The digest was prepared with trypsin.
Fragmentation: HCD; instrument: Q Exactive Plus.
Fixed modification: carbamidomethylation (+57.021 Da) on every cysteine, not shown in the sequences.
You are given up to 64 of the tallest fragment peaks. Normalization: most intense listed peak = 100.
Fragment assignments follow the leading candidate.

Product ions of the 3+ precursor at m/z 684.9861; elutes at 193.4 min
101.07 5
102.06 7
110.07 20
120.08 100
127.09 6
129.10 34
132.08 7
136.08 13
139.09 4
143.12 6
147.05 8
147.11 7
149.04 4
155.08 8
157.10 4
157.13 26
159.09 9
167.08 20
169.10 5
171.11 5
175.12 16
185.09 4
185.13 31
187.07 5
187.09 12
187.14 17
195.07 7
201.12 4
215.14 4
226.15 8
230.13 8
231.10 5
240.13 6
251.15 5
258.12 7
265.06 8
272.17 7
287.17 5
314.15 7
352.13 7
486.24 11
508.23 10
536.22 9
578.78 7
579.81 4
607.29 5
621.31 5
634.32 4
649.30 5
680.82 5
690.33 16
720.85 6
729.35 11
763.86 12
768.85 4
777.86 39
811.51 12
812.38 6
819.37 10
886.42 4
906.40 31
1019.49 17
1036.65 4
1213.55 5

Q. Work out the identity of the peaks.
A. 102.06 = Imm-E; 110.07 = Imm-H; 120.08 = Imm-F; 157.13 = a2; 175.12 = y1; 185.13 = b2; 187.07 = internal EG; 201.12 = internal LS; 251.15 = internal HL; 265.06 = internal PS(+79.97); 486.24 = y4; 578.78 = y10 2+; 607.29 = y11 2+; 680.82 = y12 2+; 690.33 = y6; 729.35 = y13 2+; 763.86 = y14-H3PO4 2+; 812.38 = y15-H3PO4 2+; 819.37 = y7; 906.40 = y8; 1019.49 = y9

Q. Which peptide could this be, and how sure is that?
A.
1. LAFPS(+79.97)PFGHLSEGFSHSR | high